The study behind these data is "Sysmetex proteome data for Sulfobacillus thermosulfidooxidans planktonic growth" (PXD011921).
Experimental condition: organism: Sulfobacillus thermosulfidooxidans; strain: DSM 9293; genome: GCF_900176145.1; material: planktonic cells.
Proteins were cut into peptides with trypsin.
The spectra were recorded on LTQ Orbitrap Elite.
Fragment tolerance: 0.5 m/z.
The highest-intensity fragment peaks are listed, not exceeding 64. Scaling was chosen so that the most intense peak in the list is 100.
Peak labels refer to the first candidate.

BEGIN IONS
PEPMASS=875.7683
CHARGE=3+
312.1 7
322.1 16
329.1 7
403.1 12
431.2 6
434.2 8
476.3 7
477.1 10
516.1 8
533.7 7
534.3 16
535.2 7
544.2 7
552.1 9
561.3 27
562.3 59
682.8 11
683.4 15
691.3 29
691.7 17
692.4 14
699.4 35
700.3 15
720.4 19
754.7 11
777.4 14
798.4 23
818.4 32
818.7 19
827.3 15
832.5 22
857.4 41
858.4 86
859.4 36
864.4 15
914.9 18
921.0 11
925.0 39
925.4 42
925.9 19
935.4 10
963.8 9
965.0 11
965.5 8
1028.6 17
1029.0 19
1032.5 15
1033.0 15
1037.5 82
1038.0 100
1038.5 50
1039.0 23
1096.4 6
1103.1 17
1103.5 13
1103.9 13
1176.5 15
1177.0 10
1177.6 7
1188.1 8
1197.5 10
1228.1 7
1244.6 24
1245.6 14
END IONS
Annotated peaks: 1038.0 is y20++, 562.3 is y5, 925.4 is y18++, 857.4 is b8-NH3, 699.4 is y6, 691.3 is y13++, 1244.6 is b12, 798.4 is y7, 914.9 is b18++, 1103.1 is y21++, 1032.5 is b20++, 700.3 is y6 M+1, 827.3 is y16++ or b24+++, 1176.5 is y22++, 777.4 is b7 or y15++, 1245.6 is b12 M+1, 403.1 is b4-H2O, 935.4 is y8, 552.1 is b5, 963.8 is b19++, 434.2 is y4, 544.2 is y5-H2O, 533.7 is y9++, 329.1 is y3-H2O, 1096.4 is b21++
Putative peptide: TATFMPKPVVGDNGSGMHVHQSLSK, 0.99
Chemical formula: C113H181N33O35S2
Precursor mass error: -0.3 ppm
Order not fixed by the main ion series: T1-T3, P6-K7, P8-D12, N13-G16, S22-K25